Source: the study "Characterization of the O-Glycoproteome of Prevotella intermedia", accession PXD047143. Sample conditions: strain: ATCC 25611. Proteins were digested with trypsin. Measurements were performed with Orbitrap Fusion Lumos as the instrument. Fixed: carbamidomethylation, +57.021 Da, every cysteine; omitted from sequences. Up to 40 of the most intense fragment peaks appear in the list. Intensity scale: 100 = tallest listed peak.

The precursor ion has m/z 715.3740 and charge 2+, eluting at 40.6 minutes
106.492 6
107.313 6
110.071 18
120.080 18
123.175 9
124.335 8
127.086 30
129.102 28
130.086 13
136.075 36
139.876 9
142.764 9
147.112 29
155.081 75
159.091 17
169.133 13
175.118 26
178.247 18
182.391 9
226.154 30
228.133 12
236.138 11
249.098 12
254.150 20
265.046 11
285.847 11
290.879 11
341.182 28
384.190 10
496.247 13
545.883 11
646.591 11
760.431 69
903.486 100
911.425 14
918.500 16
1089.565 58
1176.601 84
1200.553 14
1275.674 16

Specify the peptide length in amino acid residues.
Length: 13 residues.

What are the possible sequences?
GPVSWE(me)SNTALVR - 0.90

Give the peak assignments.
127.086 (a2+), 155.081 (b2+), 159.091 (imm(W)), 175.118 (y1+), 226.154 (a3+), 236.138 (b3-H2O+), 254.150 (b3+), 341.182 (b4+), 760.431 (y7+), 903.486 (y8+), 1089.565 (y9+), 1176.601 (y10+), 1275.674 (y11+)

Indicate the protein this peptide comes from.
Por secretion system protein (CLI71_08115, A0A2A6EF27), residues 234 to 246 (other genes whose proteins hold it: 12).